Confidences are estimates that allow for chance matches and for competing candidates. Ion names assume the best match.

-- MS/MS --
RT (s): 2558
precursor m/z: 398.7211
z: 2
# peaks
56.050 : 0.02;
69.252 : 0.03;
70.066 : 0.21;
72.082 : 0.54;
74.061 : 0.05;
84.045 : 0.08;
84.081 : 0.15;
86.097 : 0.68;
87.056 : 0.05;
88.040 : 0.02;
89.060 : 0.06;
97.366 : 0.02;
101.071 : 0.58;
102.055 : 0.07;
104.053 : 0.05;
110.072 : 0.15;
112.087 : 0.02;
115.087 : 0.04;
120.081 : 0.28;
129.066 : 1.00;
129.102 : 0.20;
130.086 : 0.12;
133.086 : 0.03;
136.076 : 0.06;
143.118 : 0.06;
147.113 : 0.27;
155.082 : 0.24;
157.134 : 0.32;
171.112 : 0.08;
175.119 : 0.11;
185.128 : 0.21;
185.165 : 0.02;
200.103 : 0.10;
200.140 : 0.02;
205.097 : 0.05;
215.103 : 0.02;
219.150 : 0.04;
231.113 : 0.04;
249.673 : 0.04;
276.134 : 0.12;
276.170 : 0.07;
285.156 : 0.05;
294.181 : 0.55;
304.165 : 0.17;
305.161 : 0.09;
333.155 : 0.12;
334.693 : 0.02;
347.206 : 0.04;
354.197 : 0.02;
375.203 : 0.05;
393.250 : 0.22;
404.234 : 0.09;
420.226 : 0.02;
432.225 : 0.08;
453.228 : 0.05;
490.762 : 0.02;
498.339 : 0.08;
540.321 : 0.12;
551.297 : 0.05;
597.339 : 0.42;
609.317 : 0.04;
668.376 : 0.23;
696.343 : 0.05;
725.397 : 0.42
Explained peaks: 147.113 y1; 294.181 y2; 393.250 y3; 540.321 y4; 597.339 y5; 668.376 y6; 334.693 y6^2+; 725.397 y7; 129.066 b2; 200.103 b3; 129.102 y1-H2O; 130.086 y1-NH3; 276.170 y2-H2O; 101.071 a2; 205.097 int. GF; 276.134 int. AGF; 304.165 int. GFV; 333.155 int. GAGF; 375.203 int. AGFV; 72.082 immonium V; 84.081 immonium K-NH3; 120.081 immonium F
Leading candidate: AGAGFVFK
Posterior probability: 99%
Calculated mass: 795.4279 Da
Precursor mass error: -0.3 ppm
Bond coverage: 7 of 7
Protein's organism: Paracoccus denitrificans
Neutral mass: 795.428 Da

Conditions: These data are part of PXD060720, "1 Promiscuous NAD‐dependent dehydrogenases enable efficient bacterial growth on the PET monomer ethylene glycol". Species: Paracoccus denitrificans SD1. Proteolysis: trypsin. Tandem mass spectra were obtained on Orbitrap Exploris 480 by means of HCD fragmentation.